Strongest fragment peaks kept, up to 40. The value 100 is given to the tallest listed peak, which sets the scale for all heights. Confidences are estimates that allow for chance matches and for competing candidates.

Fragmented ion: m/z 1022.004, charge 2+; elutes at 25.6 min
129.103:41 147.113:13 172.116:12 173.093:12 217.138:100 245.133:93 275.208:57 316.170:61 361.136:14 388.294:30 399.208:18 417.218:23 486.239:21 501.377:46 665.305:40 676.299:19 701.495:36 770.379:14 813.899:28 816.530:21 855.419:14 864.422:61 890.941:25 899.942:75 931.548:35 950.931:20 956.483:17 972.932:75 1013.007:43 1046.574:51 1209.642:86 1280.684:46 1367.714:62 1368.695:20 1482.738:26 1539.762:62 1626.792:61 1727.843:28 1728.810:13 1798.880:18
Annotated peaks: 147.113 = y1, 275.208 = y2, 388.294 = y3, 501.377 = y4, 701.495 = y6, 931.548 = y8, 1046.574 = y9, 1209.642 = y10, 1280.684 = y11, 1367.714 = y12, 1482.738 = y13, 1539.762 = y14, 770.379 = y14++, 1626.792 = y15, 813.899 = y15++, 1727.843 = y16, 864.422 = y16++, 1798.880 = y17, 899.942 = y17++, 956.483 = y18++, 245.133 = b2, 316.170 = b3, 417.218 = b4, 676.299 = b7, 129.103 = y1-H2O, 855.419 = y16-H2O++, 890.941 = y17-H2O++, 399.208 = b4-H2O, 486.239 = b5-H2O, 217.138 = a2, 1013.007 = p-H2O++, 173.093 = internal AT, 361.136 = internal TSGD
Interpretation: MLATSGDSAYDDDSILIKK - 99%
Chemical formula: C87H143N21O33S
Calculated monoisotopic mass: 2041.9878 Da
Intensity explained: 87%
From protein: dolichyl-phosphooligosaccharide-protein glycotransferase (MMP1424, Q6LXC8)
Residues: 587-605
Organism: Methanococcus maripaludis
Order not shown by the fragments: S14-I15

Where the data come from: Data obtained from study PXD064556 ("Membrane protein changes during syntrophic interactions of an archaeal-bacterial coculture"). Species listed for the study: Nitratidesulfovibrio vulgaris str. Hildenborough and Methanococcus maripaludis S2. The sample: treatment: monoculture; material: whole cells; medium: CCMA medium, anaerobic, 37 °C; time: stationary phase. Enzyme used for proteolysis: trypsin. How were the spectra acquired? On Orbitrap Exploris 480, using HCD.